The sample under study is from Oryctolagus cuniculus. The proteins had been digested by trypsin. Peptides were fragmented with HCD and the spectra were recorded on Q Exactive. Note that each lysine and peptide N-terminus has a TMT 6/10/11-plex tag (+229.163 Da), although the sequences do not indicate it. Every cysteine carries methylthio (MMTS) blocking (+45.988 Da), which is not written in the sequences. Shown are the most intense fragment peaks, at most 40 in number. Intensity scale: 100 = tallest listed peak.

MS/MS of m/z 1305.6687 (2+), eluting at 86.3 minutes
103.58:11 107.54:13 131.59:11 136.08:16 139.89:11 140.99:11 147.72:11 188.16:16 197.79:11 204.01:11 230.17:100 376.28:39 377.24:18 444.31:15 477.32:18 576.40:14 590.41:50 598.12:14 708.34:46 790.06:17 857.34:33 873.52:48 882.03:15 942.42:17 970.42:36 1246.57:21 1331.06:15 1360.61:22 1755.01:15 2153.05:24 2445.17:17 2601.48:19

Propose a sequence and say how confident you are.
FSEDCLYLNIYTPADLTK [0.99]

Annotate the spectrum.
| m/z | ion |
|---|---|
| 376.28 | y1 |
| 477.32 | y2 |
| 590.41 | y3 |
| 873.52 | y6 |
| 377.24 | b1 |
| 708.34 | b4 |
| 857.34 | b5 |
| 970.42 | b6 |
| 1246.57 | b8 |
| 1360.61 | b9 |
| 942.42 | a6 |
| 136.08 | Imm-Y |
| 230.17 | cleaved tag |

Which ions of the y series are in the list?
y1, y2, y3 and y6.

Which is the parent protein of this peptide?
Liver carboxylesterase 1 (P12337), residues 112 to 129 (shared; other genes: 9).